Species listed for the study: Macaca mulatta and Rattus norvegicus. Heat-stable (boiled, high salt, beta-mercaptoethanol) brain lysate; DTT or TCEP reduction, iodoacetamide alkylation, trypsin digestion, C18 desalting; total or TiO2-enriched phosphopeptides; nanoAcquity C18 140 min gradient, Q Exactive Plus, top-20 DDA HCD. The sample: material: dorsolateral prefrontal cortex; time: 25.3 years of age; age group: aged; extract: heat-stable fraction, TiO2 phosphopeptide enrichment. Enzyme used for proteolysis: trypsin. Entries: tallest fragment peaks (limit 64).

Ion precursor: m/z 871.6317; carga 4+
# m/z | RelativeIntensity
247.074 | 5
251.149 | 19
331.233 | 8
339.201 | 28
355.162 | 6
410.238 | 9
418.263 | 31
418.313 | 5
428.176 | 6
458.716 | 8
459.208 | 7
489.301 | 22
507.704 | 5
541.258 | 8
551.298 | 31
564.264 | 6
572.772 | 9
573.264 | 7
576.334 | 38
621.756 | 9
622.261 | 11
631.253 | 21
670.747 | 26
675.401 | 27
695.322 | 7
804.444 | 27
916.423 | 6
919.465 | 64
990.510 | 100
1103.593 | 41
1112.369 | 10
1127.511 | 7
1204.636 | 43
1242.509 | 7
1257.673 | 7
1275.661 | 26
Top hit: HLS[Phospho]NVSS[Phospho]TGS[Phospho]IDMVDSPQLATLADEVSASLAK
How sure: less likely, 10%
Alternatives: HLSNVS[Phospho]S[Phospho]TGS[Phospho]IDMVDSPQLATLADEVSASLAK - less likely, 10%; HLS[Phospho]NVS[Phospho]S[Phospho]TGSIDMVDSPQLATLADEVSASLAK - less likely, 10%; HLS[Phospho]NVS[Phospho]STGS[Phospho]IDMVDSPQLATLADEVSASLAK - less likely, 5%; other - more likely than not, 65%
Same sequence; the site is what is uncertain.
Measured neutral mass: 3482.498 Da
Peak labels, assuming the first: 247.074 -> internal DM | 251.149 -> b2 | 331.233 -> y3 | 339.201 -> internal PQL | 410.238 -> internal PQLA | 418.263 -> y4 | 428.176 -> internal DSPQ | 489.301 -> y5 | 576.334 -> y6 | 631.253 -> b5 | 670.747 -> b12-98^2+ | 675.401 -> y7 | 804.444 -> y8 | 919.465 -> y9 | 990.510 -> y10 | 1103.593 -> y11 | 1112.369 -> b10-98 | 1204.636 -> y12 | 1257.673 -> y13-18